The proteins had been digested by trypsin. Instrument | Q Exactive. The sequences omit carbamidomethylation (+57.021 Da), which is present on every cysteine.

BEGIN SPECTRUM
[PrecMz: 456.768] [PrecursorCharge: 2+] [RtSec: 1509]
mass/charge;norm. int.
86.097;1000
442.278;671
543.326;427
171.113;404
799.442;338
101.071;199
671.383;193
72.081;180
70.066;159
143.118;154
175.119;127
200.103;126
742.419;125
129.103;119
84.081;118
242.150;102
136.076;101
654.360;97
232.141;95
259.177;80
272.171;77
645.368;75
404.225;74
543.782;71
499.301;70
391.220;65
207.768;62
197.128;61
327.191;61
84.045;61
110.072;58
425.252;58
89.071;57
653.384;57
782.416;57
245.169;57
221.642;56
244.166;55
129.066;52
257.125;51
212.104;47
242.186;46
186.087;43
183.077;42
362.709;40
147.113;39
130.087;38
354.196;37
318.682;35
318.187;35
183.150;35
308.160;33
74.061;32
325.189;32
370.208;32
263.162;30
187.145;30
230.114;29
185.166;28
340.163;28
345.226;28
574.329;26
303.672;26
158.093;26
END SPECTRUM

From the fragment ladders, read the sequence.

Converting the precursor at m/z 456.768 (2+) to neutral mass gives 911.521 Da.

Start at 19.018 (water plus a proton) and follow the y series from the C-terminus:
y1 175.119: +156.101 = R
y2 232.141: +57.022 = G
y3 345.226: +113.085 = L/I
y4 442.278: +97.052 = P
y5 543.326: +101.048 = T
y6 671.383: +128.057 = Q
y7 742.419: +71.036 = A
y8 799.442: +57.023 = G
Mass difference, last y ion to MH+: 113.09 = L/I

b series, read from the N-terminus, starting from a proton (1.007):
b2 171.113: +170.106 = perhaps A + V, or G + L/I (order unknown)
b3 242.150: +71.037 = A
b4 370.208: +128.058 = Q

This spectrum was matched to LGAQTPLGR, which has a computed mass of 911.519 Da. These steps cannot tell L from I.

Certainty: 99%
Labelled peaks:
70.07: imm P
74.06: imm T
84.05: imm Q-NH3
86.10: imm L/I
101.07: imm Q
129.07: internal GA
143.12: a(2)
158.09: y(1)-NH3
171.11: b(2)
175.12: y(1)
200.10: internal AQ
212.10: internal QT-H2O
221.64: y(4)^2
230.11: internal QT
232.14: y(2)
242.15: b(3)
257.13: internal GAQ
263.16: y(5)-H2O^2
327.19: y(6)-H2O^2
345.23: y(3)
362.71: y(7)-H2O^2
370.21: b(4)
391.22: y(8)-H2O^2
425.25: y(4)-NH3
442.28: y(4)
543.33: y(5)
654.36: y(6)-NH3
671.38: y(6)
742.42: y(7)
782.42: y(8)-NH3
799.44: y(8)